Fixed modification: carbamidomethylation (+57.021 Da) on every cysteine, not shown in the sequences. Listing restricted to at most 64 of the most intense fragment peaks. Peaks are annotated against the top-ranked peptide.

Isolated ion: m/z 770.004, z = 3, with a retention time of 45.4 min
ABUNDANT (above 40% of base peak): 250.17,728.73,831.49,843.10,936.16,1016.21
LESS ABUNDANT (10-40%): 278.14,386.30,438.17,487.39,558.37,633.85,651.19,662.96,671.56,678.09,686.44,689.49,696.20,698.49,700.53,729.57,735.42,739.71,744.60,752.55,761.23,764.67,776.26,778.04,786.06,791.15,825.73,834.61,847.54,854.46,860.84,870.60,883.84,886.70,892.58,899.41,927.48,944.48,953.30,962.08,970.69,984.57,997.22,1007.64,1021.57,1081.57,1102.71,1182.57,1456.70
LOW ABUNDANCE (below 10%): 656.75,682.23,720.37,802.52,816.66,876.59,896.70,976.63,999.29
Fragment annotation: y4 = 386.30, y5 +T = 487.39, y6 +A = 558.37, y7 +L = 671.56, y8 +C = 831.49, y9 +L = 944.48, y10 +H = 1081.57, y11 +T = 1182.57, y13++ +GC = 700.53, y14 +G = 1456.70, y14++ = 728.73, y15++ +N = 786.06, y16++ +N = 843.10, y17++ +V = 892.58, y18++ +S = 936.16, y19++ +C = 1016.21, b2 +NY = 278.14, b3 +C = 438.17, b17++ = 962.08, y12-H2O++ = 662.96, a2 = 250.17
Leading candidate: NYCSVNNGGCTHLCLATPGGR
Estimated probability: 99%
Also possible: none in contention
Mods: only the fixed ones
Chemical formula: C92H146N32O32S3
Monoisotopic mass: 2306.9943 Da
Protein: Nidogen-1 (NID1, A0A6J0T6Z0)
Position in protein: 1201-1221

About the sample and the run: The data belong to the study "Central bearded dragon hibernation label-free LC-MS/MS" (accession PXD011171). Species: Pogona vitticeps. Enzymatic digestion was performed using trypsin. Acquired on Orbitrap Fusion Lumos. MS2 resolution: low (0.5 m/z tolerance).